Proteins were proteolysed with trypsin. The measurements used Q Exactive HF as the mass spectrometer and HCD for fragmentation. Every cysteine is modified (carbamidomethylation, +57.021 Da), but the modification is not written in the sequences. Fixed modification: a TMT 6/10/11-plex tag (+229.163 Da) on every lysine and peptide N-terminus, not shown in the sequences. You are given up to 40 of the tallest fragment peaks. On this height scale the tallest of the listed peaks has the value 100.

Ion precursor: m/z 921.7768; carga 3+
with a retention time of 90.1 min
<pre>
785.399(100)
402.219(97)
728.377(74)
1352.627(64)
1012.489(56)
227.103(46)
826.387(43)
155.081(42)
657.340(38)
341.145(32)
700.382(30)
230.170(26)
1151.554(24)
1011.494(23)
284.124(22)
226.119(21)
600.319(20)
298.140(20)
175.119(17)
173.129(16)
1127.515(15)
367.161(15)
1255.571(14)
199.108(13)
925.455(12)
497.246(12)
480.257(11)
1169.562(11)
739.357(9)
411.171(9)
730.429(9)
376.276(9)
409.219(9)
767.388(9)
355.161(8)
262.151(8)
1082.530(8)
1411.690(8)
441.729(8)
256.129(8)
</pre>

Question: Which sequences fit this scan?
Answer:
1) GDPTGAGPEASLEPGADSVSMQAFSR: 99%

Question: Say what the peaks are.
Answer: [(155.081, "internal GP"), (175.119, "y1"), (199.108, "internal PT"), (226.119, "internal AGP"), (227.103, "internal PE"), (230.170, "tag ion"), (256.129, "internal PTG"), (262.151, "y2"), (284.124, "internal GPE"), (298.140, "internal PEA"), (341.145, "internal PGAD"), (355.161, "internal AGPE"), (402.219, "b2"), (409.219, "y3"), (480.257, "y4"), (600.319, "b4"), (657.340, "b5"), (700.382, "a6"), (728.377, "b6"), (739.357, "y6"), (767.388, "b7-H2O"), (785.399, "b7"), (826.387, "y7"), (925.455, "y8"), (1011.494, "b9"), (1012.489, "y9"), (1082.530, "b10"), (1127.515, "y10"), (1151.554, "b11-H2O"), (1169.562, "b11"), (1255.571, "y12"), (1352.627, "y13"), (1411.690, "b13")]

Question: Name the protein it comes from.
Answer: RNA-binding protein 10 (RBM10, P98175), residues 473 to 498.

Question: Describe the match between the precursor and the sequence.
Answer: Computed m/z 921.7746, giving +2.4 ppm error.